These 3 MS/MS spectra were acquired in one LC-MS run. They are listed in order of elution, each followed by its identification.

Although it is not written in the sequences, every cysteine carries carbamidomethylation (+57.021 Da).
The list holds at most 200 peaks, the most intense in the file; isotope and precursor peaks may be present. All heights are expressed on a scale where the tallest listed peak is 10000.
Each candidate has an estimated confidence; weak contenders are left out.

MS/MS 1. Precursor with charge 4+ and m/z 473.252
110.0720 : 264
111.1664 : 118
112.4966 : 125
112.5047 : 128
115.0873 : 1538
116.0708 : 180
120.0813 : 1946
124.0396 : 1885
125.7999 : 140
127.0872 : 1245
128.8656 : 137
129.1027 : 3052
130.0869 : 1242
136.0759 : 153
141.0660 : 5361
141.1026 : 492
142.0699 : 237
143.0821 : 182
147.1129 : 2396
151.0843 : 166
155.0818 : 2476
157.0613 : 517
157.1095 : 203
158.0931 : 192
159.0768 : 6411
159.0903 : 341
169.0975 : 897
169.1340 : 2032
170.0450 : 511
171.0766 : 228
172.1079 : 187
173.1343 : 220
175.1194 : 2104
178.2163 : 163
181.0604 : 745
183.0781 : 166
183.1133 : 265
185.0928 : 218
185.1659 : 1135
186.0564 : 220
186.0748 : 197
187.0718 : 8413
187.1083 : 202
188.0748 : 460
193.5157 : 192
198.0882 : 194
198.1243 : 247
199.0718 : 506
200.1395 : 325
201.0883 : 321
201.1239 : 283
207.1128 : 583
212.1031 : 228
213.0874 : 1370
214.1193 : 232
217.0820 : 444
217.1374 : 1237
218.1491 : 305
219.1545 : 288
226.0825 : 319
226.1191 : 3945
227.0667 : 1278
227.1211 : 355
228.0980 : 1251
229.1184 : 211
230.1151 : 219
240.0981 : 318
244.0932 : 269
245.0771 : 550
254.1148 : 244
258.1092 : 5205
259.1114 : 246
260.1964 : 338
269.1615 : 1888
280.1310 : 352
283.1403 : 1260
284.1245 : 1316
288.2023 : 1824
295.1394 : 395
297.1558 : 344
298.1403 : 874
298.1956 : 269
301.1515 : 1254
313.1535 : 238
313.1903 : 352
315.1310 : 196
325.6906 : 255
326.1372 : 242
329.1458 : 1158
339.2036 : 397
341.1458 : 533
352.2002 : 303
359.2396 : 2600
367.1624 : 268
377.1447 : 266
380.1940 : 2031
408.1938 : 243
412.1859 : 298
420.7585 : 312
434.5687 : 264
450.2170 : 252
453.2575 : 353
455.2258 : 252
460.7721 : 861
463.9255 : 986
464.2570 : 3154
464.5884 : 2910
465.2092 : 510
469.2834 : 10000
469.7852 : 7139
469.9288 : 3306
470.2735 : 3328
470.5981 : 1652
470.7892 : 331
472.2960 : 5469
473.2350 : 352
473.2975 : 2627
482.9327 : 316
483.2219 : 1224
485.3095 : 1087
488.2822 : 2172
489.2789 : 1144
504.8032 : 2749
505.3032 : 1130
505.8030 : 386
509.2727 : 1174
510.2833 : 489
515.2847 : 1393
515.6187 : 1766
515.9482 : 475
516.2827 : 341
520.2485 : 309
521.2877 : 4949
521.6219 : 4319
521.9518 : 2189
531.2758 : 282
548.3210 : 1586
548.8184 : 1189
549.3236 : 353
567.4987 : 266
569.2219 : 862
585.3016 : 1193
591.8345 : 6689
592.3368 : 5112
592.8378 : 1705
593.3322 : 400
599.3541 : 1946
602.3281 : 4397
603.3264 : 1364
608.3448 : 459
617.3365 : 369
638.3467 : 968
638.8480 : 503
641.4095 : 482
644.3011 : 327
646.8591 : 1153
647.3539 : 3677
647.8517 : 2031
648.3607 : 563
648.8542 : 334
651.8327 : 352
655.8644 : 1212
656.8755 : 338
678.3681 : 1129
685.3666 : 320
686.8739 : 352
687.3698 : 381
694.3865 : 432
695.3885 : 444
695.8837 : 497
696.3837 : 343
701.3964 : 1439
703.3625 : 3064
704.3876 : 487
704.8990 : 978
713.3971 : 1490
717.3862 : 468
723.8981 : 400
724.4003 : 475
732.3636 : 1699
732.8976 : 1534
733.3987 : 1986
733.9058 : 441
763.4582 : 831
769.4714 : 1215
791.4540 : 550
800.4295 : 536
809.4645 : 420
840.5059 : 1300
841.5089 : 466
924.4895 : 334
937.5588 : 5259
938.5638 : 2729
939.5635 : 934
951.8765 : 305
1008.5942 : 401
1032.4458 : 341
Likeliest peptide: GEAAPGPQSSAPAQRPQLK [99%]
What each peak is: 115.0873 [internal AA-CO] | 127.0872 [internal PG-CO] | 129.1027 [y1-H2O] | 130.0869 [y1-NH3] | 141.1026 [internal AP-CO] | 143.0821 [internal AA] | 147.1129 [y1] | 155.0818 [internal PG] | 159.0768 [a2] | 169.0975 [internal AP] | 183.0781 [internal EA-H2O] | 187.0718 [b2] | 188.0748 [b2 isotope] | 198.1243 [internal PQ-CO] | 201.0883 [internal EA] | 226.1191 [internal PQ] | 227.1211 [internal PQ isotope] | 230.1151 [a3] | 240.0981 [b3-H2O] | 258.1092 [b3] | 259.1114 [b3 isotope] | 260.1964 [y2] | 283.1403 [internal GPQ] | 295.1394 [internal PQS-H2O] | 297.1558 [internal PAQ] | 301.1515 [a4] | 313.1535 [internal PQS] | 313.1903 [y8^3+] | 329.1458 [b4] | 339.2036 [internal PQL] | 380.1940 [internal PGPQ] | 420.7585 [y7^2+] | 453.2575 [internal PAQR] | 455.2258 [a6] | 460.7721 [y8-NH3^2+] | 465.2092 [b6-H2O] | 469.2834 [y8^2+] | 469.7852 [y8^2+ isotope] | 469.9288 [y13^3+] | 483.2219 [b6] | 485.3095 [y4] | 504.8032 [y9^2+] | 505.3032 [y9^2+ isotope] | 505.8030 [y9^2+ 2nd isotope] | 521.2877 [y15^3+] | 521.6219 [y15^3+ isotope] | 521.9518 [y15^3+ 2nd isotope] | 548.3210 [y10^2+] | 548.8184 [y10^2+ isotope] | 549.3236 [y10^2+ 2nd isotope] | 591.8345 [y11^2+] | 592.3368 [y11^2+ isotope] | 592.8378 [y11^2+ 2nd isotope] | 641.4095 [y5] | 646.8591 [y12-H2O^2+] | 647.3539 [y12-NH3^2+] | 647.8517 [y12-NH3^2+ isotope] | 655.8644 [y12^2+] | 678.3681 [internal PAQRPQ] | 695.3885 [y13-H2O^2+] | 695.8837 [y13-NH3^2+] | 696.3837 [y13-NH3^2+ isotope] | 704.3876 [y13^2+] | 723.8981 [y14-H2O^2+] | 724.4003 [y14-H2O^2+ isotope] | 732.8976 [y14^2+] | 733.3987 [y14^2+ isotope] | 733.9058 [y14^2+ 2nd isotope] | 769.4714 [y6] | 840.5059 [y7] | 841.5089 [y7 isotope] | 937.5588 [y8] | 938.5638 [y8 isotope] | 939.5635 [y8 2nd isotope] | 1008.5942 [y9]

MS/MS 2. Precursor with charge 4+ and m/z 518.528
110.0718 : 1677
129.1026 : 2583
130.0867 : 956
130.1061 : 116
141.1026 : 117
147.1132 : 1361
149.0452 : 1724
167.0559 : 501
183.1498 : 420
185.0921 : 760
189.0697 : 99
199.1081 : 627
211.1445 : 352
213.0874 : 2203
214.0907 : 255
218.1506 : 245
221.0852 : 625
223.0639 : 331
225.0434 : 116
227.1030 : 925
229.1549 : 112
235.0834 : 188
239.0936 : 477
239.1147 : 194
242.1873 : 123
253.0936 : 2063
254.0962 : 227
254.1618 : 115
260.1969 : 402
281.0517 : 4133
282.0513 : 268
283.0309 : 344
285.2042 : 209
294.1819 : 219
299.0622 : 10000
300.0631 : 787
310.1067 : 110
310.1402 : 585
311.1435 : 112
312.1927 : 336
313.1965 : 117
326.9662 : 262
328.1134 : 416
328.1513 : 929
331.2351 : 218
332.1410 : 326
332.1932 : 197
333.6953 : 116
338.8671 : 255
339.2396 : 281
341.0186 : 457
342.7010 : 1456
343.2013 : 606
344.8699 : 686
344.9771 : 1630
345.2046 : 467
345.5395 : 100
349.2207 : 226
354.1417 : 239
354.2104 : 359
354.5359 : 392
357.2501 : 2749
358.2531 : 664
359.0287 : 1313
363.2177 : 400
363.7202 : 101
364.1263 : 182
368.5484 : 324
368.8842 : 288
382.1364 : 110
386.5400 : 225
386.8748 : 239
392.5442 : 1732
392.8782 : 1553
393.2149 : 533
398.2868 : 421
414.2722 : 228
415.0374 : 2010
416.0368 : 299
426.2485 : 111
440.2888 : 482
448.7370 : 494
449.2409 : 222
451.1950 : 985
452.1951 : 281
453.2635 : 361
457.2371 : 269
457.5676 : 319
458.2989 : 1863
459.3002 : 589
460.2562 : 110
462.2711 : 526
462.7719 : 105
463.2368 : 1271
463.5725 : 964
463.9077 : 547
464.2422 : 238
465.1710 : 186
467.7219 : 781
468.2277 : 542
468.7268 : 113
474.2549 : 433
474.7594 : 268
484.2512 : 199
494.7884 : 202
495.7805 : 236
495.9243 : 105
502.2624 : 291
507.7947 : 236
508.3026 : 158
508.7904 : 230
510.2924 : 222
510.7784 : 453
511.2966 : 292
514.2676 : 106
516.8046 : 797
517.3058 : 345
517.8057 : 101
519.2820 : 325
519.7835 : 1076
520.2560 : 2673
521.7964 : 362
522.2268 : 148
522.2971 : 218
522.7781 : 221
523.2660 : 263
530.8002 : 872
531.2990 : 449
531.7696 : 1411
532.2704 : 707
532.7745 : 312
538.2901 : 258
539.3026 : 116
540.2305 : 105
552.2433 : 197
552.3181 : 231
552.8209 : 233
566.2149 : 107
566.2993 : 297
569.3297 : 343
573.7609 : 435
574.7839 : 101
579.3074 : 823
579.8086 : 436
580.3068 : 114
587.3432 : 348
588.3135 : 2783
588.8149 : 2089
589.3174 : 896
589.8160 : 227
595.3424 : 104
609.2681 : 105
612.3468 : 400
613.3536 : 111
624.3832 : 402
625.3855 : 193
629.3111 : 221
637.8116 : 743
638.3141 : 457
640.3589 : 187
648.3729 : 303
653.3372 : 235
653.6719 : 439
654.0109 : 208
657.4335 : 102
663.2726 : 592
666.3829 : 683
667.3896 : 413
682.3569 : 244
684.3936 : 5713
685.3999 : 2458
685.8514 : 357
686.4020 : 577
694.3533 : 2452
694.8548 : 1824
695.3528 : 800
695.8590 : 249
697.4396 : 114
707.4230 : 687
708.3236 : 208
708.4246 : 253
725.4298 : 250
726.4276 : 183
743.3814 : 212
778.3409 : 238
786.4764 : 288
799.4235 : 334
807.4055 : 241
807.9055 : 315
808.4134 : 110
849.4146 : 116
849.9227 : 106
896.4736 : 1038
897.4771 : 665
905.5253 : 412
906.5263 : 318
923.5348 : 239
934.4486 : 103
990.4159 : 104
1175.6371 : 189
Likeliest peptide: LKRPETPTHDPDPETPLK [99%]
What each peak is: 110.0718 [H immonium] | 129.1026 [y1-H2O] | 130.0867 [y1-NH3] | 130.1061 [y1-H2O isotope] | 147.1132 [y1] | 242.1873 [b2] | 260.1969 [y2] | 294.1819 [internal TPL-H2O] | 310.1402 [internal PDP] | 311.1435 [internal PDP isotope] | 312.1927 [internal TPL] | 313.1965 [internal TPL isotope] | 328.1134 [internal DPD] | 328.1513 [internal PET] | 333.6953 [y6-H2O^2+] | 339.2396 [y3-H2O] | 342.7010 [y6^2+] | 343.2013 [y6^2+ isotope] | 354.1417 [internal THD] | 354.2104 [b6-H2O^2+] | 357.2501 [y3] | 358.2531 [y3 isotope] | 363.2177 [b6^2+] | 363.7202 [b6^2+ isotope] | 392.5442 [b10^3+] | 392.8782 [b10^3+ isotope] | 393.2149 [b10^3+ 2nd isotope] | 398.2868 [b3] | 440.2888 [y4-H2O] | 448.7370 [y8^2+] | 449.2409 [y8^2+ isotope] | 451.1950 [internal PTHD] | 452.1951 [internal PTHD isotope] | 453.2635 [b8-H2O^2+] | 458.2989 [y4] | 459.3002 [y4 isotope] | 462.2711 [b8^2+] | 462.7719 [b8^2+ isotope] | 463.2368 [b12^3+] | 463.5725 [b12^3+ isotope] | 463.9077 [b12^3+ 2nd isotope] | 464.2422 [b12^3+ 3rd isotope] | 465.1710 [internal HDPD] | 484.2512 [internal RPET] | 511.2966 [internal KRPE] | 514.2676 [p-NH3^4+] | 521.7964 [b9-H2O^2+] | 522.2971 [b9-H2O^2+ isotope] | 530.8002 [b9^2+] | 531.2990 [b9^2+ isotope] | 538.2901 [internal PETPL] | 540.2305 [internal PDPET] | 569.3297 [y5-H2O] | 574.7839 [y10^2+] | 579.3074 [b10-H2O^2+] | 579.8086 [b10-H2O^2+ isotope] | 580.3068 [b10-H2O^2+ 2nd isotope] | 587.3432 [y5] | 588.3135 [b10^2+] | 588.8149 [b10^2+ isotope] | 589.3174 [b10^2+ 2nd isotope] | 589.8160 [b10^2+ 3rd isotope] | 624.3832 [b5] | 625.3855 [b5 isotope] | 653.3372 [y17^3+] | 653.6719 [y17^3+ isotope] | 654.0109 [y17^3+ 2nd isotope] | 663.2726 [internal PTHDPD] | 666.3829 [y6-H2O] | 667.3896 [y6-H2O isotope] | 684.3936 [y6] | 685.3999 [y6 isotope] | 686.4020 [y6 2nd isotope] | 694.3533 [b12^2+] | 694.8548 [b12^2+ isotope] | 695.3528 [b12^2+ 2nd isotope] | 695.8590 [b12^2+ 3rd isotope] | 697.4396 [a6] | 707.4230 [b6-H2O] | 708.4246 [b6-H2O isotope] | 725.4298 [b6] | 726.4276 [b6 isotope] | 799.4235 [y7] | 807.4055 [b14^2+] | 807.9055 [b14^2+ isotope] | 808.4134 [b14^2+ 2nd isotope] | 849.4146 [b15-NH3^2+] | 849.9227 [b15-NH3^2+ isotope] | 896.4736 [y8] | 897.4771 [y8 isotope] | 905.5253 [b8-H2O] | 906.5263 [b8-H2O isotope] | 923.5348 [b8]

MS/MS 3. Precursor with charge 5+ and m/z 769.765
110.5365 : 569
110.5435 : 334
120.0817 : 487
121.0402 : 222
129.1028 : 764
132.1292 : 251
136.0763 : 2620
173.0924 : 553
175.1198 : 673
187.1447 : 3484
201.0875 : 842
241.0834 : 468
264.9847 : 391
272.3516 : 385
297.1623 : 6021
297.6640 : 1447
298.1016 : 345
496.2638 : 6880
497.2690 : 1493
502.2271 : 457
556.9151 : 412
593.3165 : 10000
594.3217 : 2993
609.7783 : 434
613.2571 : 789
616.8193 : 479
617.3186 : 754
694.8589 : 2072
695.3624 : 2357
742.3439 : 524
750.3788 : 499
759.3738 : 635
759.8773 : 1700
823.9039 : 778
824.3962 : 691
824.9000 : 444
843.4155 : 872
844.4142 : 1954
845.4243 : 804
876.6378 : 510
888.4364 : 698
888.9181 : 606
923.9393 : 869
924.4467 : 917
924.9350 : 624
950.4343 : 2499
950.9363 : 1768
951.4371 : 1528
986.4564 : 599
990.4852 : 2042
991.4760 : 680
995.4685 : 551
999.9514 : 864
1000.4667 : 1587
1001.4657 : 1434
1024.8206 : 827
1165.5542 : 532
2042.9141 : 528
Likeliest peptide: TLQGSDKNPGEEKAEEEGVAEEEGVNKFSYPPSHR [90%]
What each peak is: 120.0817 [F immonium] | 136.0763 [Y immonium] | 173.0924 [internal AE-CO] | 175.1198 [y1] | 187.1447 [a2] | 201.0875 [internal AE] | 297.1623 [y5^2+] | 297.6640 [y5^2+ isotope] | 496.2638 [y4] | 497.2690 [y4 isotope] | 593.3165 [y5] | 594.3217 [y5 isotope] | 616.8193 [y10^2+] | 694.8589 [y12^2+] | 695.3624 [y12^2+ isotope] | 750.3788 [y13-H2O^2+] | 759.3738 [y13^2+] | 823.9039 [y14^2+] | 843.4155 [y7] | 844.4142 [b8] | 845.4243 [b8 isotope] | 888.4364 [y15^2+] | 923.9393 [y16^2+] | 924.4467 [y16^2+ isotope] | 950.4343 [b18^2+] | 950.9363 [b18^2+ isotope] | 951.4371 [b18^2+ 2nd isotope] | 990.4852 [y8] | 999.9514 [b19^2+]

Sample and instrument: Sample species: Homo sapiens. Digest: trypsin. Peptide fragmentation: HCD.